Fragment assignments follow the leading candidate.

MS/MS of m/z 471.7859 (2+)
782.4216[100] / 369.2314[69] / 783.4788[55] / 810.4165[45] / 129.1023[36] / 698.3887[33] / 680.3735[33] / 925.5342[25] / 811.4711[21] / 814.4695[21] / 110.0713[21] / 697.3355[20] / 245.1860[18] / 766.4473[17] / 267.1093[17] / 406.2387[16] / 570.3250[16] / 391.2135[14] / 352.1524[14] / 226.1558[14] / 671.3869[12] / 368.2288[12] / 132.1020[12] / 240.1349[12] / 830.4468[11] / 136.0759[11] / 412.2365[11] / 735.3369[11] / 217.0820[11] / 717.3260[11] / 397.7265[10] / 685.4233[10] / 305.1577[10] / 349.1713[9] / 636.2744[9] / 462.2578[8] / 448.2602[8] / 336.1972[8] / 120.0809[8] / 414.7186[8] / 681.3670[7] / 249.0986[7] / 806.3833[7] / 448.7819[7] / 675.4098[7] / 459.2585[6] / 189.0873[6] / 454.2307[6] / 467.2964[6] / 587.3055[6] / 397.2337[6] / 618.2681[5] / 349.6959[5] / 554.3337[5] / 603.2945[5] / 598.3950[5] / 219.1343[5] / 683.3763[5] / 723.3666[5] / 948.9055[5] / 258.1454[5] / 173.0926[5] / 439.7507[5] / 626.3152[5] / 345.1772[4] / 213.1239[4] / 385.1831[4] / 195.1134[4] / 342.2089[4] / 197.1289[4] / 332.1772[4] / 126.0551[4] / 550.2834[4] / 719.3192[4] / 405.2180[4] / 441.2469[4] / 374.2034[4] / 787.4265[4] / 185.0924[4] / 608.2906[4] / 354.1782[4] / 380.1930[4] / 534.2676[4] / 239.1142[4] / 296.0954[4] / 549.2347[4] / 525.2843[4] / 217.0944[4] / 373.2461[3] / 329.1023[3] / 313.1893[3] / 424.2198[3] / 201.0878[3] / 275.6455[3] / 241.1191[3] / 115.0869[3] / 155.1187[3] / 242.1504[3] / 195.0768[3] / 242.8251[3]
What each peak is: 132.1020 y1 +L; 245.1860 y2 +I; 373.2461 y3 +Q; 598.3950 y5 +PK; 685.4233 y6 +S; 814.4695 y7 +E; 258.1454 b2 +KE; 345.1772 b3 +S; 570.3250 b5 +PK; 698.3887 b6 +Q; 349.6959 b6++; 811.4711 b7 +I; 406.2387 b7++; 240.1349 b2-H2O; 241.1191 b2-NH3; 424.2198 b4-H2O; 680.3735 b6-H2O; 681.3670 b6-NH3; 397.2337 b7-H2O++; 397.7265 b7-NH3++; 783.4788 a7; 313.1893 SPK internal; 441.2469 SPKQ internal; 467.2964 PKQI internal
Match: KESPKQIL
Reliability: 99%
Mods: none | Calculated mass: 941.5546 Da | Error: +2.8 ppm | Intensity explained: 29% | Bond coverage: 6 of 7 | Protein's organism: Homo sapiens | Measured neutral mass: 941.557 Da | Order not shown by the fragments: P4-K5

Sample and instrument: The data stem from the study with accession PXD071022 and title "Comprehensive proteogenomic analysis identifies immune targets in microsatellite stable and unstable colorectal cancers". The biological source of the sample is Homo sapiens. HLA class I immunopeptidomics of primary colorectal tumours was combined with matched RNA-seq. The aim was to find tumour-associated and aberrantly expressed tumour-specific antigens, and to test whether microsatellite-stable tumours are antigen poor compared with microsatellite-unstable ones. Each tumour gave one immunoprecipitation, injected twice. No digest: the peptides were measured without adding a protease. Acquisition instrument: Orbitrap Ascend.